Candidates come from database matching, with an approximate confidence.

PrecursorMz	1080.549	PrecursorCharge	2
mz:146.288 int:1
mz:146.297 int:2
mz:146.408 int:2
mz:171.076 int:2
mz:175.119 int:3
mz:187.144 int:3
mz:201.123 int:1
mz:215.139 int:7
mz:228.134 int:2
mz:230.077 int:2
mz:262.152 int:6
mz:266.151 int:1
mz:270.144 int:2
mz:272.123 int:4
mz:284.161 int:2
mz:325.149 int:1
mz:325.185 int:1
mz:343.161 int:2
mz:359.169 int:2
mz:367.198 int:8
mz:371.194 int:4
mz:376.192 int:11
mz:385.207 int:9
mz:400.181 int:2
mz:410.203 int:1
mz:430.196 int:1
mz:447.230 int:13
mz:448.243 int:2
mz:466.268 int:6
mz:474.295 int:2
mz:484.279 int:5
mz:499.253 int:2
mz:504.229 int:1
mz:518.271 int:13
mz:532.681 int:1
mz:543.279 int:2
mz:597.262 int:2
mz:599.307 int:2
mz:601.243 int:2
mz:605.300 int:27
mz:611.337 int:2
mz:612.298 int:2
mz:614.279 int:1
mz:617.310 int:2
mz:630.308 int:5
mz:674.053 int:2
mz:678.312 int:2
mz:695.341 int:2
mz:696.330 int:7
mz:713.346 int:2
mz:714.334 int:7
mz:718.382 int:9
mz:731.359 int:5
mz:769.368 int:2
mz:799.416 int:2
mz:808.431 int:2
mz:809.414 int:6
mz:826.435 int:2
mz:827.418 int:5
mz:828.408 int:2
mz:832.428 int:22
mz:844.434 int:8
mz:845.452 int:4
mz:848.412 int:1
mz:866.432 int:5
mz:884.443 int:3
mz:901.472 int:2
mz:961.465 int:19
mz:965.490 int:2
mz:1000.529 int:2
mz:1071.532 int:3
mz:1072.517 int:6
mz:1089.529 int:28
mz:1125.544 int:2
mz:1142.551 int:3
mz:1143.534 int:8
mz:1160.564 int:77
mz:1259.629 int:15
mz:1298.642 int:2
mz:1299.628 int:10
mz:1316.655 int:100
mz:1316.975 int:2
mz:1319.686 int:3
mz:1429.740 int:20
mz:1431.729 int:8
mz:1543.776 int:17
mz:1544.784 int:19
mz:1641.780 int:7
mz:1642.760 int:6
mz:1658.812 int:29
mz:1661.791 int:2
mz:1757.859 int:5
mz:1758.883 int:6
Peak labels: 175.119 y1 | 262.152 y2 | 376.192 y3 | 447.230 y4 | 518.271 y5 | 605.300 y6 | 718.382 y7 | 832.428 y8 | 961.465 y9 | 1089.529 y10 | 1160.564 y11 | 1259.629 y12 | 1316.655 y13 | 1429.740 y14 | 1543.776 y15 | 1658.812 y16 | 1757.859 y17 | 215.139 b2 | 617.310 b6 | 731.359 b7 | 844.434 b8 | 901.472 b9 | 1000.529 b10 | 359.169 y3-NH3 | 430.196 y4-NH3 | 1072.517 y10-NH3 | 1142.551 y11-H2O | 1143.534 y11-NH3 | 1298.642 y13-H2O | 1299.628 y13-NH3 | 1641.780 y16-NH3 | 284.161 b3-H2O | 385.207 b4-H2O | 484.279 b5-H2O | 599.307 b6-H2O | 713.346 b7-H2O | 714.334 b7-NH3 | 826.435 b8-H2O | 827.418 b8-NH3 | 884.443 b9-NH3 | 187.144 a2 | 1071.532 prec-H2O(2+) | 201.123 internal TV | 228.134 internal NL | 230.077 internal DN | 343.161 internal DNL | 400.181 internal DNLG | 1544.784 y15 13C
Shortlist:
1) LTSTVDNLGVAQENLSAANSR, 0.99
Modifications: none
Calculated monoisotopic mass: 2159.0818 Da
Cleavages seen: 18 of 20
Neutral mass: 2159.083 Da

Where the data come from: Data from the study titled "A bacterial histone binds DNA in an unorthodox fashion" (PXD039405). Sample conditions: organism: Bdellovibrio bacteriovorus; material: cells; extract: whole cell extract; method: Q Exactive, HCD, 120 min gradient. Digestion was done with trypsin. Peptides were fragmented with HCD.